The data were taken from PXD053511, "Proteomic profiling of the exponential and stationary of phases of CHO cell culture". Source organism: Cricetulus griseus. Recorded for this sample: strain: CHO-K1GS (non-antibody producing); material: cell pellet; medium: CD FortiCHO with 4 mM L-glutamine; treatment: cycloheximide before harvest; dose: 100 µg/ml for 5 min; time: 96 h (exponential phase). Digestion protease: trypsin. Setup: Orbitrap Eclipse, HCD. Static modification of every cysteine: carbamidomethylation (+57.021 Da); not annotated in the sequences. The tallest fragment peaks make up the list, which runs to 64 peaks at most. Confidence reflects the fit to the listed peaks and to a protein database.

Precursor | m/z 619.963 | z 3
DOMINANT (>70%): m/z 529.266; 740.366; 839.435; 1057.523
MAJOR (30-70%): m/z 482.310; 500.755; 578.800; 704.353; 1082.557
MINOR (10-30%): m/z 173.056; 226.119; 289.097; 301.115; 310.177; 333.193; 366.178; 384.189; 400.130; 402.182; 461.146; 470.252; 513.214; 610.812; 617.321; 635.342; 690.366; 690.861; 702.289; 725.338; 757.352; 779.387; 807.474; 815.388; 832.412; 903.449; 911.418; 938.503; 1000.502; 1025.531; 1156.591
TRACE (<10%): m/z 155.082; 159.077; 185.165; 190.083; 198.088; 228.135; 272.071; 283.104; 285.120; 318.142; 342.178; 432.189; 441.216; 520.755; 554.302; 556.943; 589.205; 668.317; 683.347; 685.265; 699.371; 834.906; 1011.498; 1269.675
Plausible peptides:
#1 GDQCQLVGPAQSFHWK	99%
Mods: only the fixed ones
Formula: C82H120N24O24S
Calculated mass: 1856.8628 Da
Intensity explained: 58%
Bond coverage: 13 of 15
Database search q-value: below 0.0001
Protein: Plectin (LOC113834516, A0A8C2MMF7)
Protein positions: 970-985
Residues whose order the peaks leave open: G1-D2, W15-K16
Annotation: 155.082 GP internal | 173.056 b2 | 226.119 GPA internal | 283.104 b3-H2O | 289.097 QC internal | 301.115 b3 | 333.193 y2 | 384.189 PAQS internal | 402.182 CQL internal | 461.146 b4 | 470.252 y3 | 500.755 y8^2 | 520.755 y9-NH3^2 | 529.266 y9^2 | 578.800 y10^2 | 589.205 b5 | 617.321 y4 | 635.342 y11^2 | 668.317 PAQSFH internal | 685.265 b6-NH3 | 690.366 y12-H2O^2 | 690.861 y12-NH3^2 | 699.371 y12^2 | 702.289 b6 | 704.353 y5 | 779.387 y13^2 | 815.388 y6-NH3 | 832.412 y6 | 834.906 y14-NH3^2 | 903.449 y7 | 1000.502 y8 | 1057.523 y9 | 1156.591 y10 | 1269.675 y11
Probable co-eluting peptide: GTGSVVGELMYK (2+), giving 159.077 b2 | 310.177 y2 | 441.216 y3 | 554.302 y4 | 683.347 y5 | 740.366 y6 | 839.435 y7 | 938.503 y8 | 1025.531 y9 | 1082.557 y10